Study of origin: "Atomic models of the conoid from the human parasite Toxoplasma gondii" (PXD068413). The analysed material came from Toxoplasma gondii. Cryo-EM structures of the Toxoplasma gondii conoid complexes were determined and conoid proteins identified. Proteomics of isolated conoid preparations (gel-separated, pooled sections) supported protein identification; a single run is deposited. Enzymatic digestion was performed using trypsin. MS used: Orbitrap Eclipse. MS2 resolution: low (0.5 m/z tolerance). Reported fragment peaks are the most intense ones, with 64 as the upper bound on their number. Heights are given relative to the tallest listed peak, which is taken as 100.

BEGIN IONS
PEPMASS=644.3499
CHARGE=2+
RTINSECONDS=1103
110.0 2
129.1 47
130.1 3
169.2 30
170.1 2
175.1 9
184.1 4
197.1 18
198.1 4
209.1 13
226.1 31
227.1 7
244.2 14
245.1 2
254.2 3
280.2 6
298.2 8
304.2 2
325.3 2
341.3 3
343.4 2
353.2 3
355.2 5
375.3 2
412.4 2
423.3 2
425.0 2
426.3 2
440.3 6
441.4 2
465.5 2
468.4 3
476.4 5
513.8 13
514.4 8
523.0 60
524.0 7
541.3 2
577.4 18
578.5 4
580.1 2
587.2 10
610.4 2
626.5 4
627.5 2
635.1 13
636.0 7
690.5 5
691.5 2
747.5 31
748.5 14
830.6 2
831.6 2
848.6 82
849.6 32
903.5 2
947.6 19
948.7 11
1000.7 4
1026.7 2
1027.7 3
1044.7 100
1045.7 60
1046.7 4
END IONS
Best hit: DKPVTGLTTAER
Assignment confidence: firm
Competing matches: none found
Modified residues: none
Chemical formula: C54H94N16O20
Calculated mass: 1286.6830 Da
Cleavages seen: 11 of 11
Protein: Uncharacterized protein (TGME49_246720, A0A125YIW9)
Species: Toxoplasma gondii
Neutral mass: 1286.685 Da
Peak labels: y1 = 175.1, y2 = 304.2, y3 = 375.3, y4 = 476.4, y5 = 577.4, y6 = 690.5, y7 = 747.5, y8 = 848.6, y9 = 947.6, y10 = 1044.7, y10++ = 523.0, y11++ = 587.2, b2 = 244.2, b3 = 341.3, b4 = 440.3, b5 = 541.3, y8-H2O = 830.6, y10-H2O = 1026.7, y10-NH3 = 1027.7, b2-H2O = 226.1, b4-NH3 = 423.3, a4 = 412.4, b4 isotope = 441.4, y5 isotope = 578.5, y6 isotope = 691.5, y7 isotope = 748.5, y8 isotope = 849.6, y9 isotope = 948.7, y10 isotope = 1045.7